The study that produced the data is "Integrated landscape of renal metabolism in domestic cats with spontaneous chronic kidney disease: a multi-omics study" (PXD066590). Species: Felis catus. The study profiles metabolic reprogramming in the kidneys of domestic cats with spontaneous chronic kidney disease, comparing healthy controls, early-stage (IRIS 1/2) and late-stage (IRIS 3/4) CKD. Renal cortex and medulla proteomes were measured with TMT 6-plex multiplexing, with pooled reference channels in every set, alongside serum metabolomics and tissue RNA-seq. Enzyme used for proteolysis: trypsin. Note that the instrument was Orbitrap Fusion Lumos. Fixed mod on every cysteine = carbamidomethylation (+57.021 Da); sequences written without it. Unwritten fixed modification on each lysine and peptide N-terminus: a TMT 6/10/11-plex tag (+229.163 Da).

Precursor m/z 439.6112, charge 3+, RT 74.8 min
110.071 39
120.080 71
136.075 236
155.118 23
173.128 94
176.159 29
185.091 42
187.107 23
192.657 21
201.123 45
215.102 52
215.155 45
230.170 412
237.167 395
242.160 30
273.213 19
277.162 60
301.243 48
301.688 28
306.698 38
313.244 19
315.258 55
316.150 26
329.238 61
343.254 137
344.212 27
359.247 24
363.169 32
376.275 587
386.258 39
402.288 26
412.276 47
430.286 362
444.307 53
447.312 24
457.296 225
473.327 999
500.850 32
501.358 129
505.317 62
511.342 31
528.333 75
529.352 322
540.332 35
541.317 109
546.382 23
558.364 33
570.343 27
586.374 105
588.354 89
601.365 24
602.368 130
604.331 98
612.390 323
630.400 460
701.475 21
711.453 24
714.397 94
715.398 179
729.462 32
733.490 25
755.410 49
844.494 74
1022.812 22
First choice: LSVTVDPK
Estimated confidence: 0.99
Modifications: only the fixed ones
Elemental formula: C54[13C]8H107N11[15N]2O17
Calculated monoisotopic mass: 1315.8117 Da
Precursor error: +0.1 ppm
Bond coverage: 7 of 7
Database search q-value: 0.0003
Protein: Vigilin (HDLBP, A0ABI7XHM9)
Location: 1055-1062
Species: Felis catus
Observed mass: 1315.812 Da
Order not shown by the fragments: none
Marked peaks: 173.13: int VT-CO; 187.11: int SV; 201.12: int VT; 215.10: int VD; 230.17: cleaved tag; 237.17: y2²⁺; 315.26: a1; 316.15: int TVD; 343.25: b1; 344.21: y4²⁺; 359.25: y1-NH3; 376.28: y1; 402.29: a2; 412.28: b2-H2O; 430.29: b2; 473.33: y2; 501.36: a3; 511.34: b3-H2O; 529.35: b3; 570.34: y3-H2O; 588.35: y3; 612.39: b4-H2O; 630.40: b4; 701.48: a5; 711.45: b5-H2O; 729.46: b5; 844.49: b6